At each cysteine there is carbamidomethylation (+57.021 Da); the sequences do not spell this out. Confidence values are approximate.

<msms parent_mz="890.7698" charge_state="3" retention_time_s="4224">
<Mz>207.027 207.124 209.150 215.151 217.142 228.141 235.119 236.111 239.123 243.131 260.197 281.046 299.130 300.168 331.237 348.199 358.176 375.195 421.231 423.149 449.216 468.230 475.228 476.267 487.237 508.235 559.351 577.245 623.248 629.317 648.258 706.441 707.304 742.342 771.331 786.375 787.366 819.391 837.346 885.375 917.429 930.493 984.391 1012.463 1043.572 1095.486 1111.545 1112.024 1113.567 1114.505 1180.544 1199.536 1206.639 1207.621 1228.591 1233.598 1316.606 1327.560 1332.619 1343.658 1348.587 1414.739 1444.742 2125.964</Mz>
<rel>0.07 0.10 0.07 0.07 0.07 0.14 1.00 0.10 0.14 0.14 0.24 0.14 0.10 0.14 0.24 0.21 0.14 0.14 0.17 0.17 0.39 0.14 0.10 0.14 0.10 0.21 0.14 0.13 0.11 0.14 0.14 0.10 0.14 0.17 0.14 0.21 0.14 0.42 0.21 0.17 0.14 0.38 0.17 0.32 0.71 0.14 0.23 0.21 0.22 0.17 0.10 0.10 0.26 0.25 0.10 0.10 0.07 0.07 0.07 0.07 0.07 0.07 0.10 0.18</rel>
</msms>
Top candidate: VDPHLCDFLETHYLNEQVEAIK 0.90
Error: +3.0 ppm
Bonds covered: 10 of 21
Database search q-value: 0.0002
Precursor neutral mass: 2669.288 Da
Identified fragments:
1043.572: y9
449.216: b4
930.493: y8
1206.639: y10
260.197: y2
331.237: y3
1111.545: y18^2
508.235: int PHLC
837.346: b7
559.351: y5
1228.591: y20^2
1444.742: y12

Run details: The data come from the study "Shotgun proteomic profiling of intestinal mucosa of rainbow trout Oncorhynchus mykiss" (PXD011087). organism=Oncorhynchus mykiss. Conditions of this sample: material: posterior intestinal mucosa; treatment: mock exposure (sterile tryptic soya broth); time: 3 days post exposure; extract: FASP tryptic digest. Digestion was done with trypsin. Instrument | TripleTOF 5600.